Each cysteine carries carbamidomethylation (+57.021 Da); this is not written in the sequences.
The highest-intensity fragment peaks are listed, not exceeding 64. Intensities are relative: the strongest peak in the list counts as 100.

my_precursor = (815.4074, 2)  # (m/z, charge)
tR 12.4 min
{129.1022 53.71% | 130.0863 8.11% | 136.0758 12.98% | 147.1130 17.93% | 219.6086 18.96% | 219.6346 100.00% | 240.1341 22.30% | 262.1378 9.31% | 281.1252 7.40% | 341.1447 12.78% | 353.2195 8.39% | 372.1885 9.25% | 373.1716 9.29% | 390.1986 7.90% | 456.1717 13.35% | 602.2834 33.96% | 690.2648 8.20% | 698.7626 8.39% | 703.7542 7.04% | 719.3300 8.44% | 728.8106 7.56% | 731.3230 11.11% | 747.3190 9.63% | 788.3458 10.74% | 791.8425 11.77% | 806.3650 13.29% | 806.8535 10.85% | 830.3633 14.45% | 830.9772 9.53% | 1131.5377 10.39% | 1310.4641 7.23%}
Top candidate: KELQTTVNNPDQDK [90%]
Formula: C67H112N20O27 | Calculated mass: 1628.8006 Da | Intensity explained: 47% | Taxon: Saccharomyces cerevisiae
Fragment assignments: 129.1022 y1-H2O, 602.2834 y5, 240.1341 b2-H2O, 147.1130 y1, 830.3633 y7, 456.1717 int(PDQD), 341.1447 int(PDQ), 1131.5377 y10, 262.1378 y2, 373.1716 y3-NH3, 372.1885 y3-H2O, 353.2195 b3-H2O, 130.0863 y1-NH3, 390.1986 y3

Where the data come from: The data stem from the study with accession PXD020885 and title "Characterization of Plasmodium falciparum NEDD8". Organism of origin: Saccharomyces cerevisiae. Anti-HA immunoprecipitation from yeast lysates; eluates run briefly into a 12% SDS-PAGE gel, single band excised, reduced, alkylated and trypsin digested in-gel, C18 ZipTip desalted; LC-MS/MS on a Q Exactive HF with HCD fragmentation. Protein digestion was performed with trypsin. Precursors were fragmented using HCD; instrument: Q Exactive HF.